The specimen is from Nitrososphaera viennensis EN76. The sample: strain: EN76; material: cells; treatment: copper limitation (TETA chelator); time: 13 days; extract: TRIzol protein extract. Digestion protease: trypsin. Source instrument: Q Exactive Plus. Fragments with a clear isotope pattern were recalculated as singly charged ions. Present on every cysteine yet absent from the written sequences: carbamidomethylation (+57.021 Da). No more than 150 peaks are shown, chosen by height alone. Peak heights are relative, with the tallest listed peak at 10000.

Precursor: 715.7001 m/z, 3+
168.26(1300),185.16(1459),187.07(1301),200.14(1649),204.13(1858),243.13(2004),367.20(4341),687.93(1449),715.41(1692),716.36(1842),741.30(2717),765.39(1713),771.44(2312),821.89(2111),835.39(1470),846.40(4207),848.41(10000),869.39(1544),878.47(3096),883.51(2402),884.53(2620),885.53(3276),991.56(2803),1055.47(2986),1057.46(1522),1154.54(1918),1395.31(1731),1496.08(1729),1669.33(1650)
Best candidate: KFNIFDILVGEKGDSDYGK (almost certain, 99%)
Modifications: none; Chemical formula: C98H149N23O31; Calculated monoisotopic mass: 2144.0790 Da; Mass error: -0.2 ppm; Intensity explained: 35%; Cleavages seen: 9 of 18; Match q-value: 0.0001; Source protein: Succinyl-CoA ligase (ADP-forming) alpha subunit (sucD, A0A060HH43); Residues: 10-28; Protein's organism: Nitrososphaera viennensis; Neutral mass: 2144.078 Da
Ion assignments:
y2	204.13
y3	367.20
y7	741.30
b6	765.39
y15²⁺	821.89
y8	869.39
b7	878.47
b8	991.56
y10	1055.47
y11	1154.54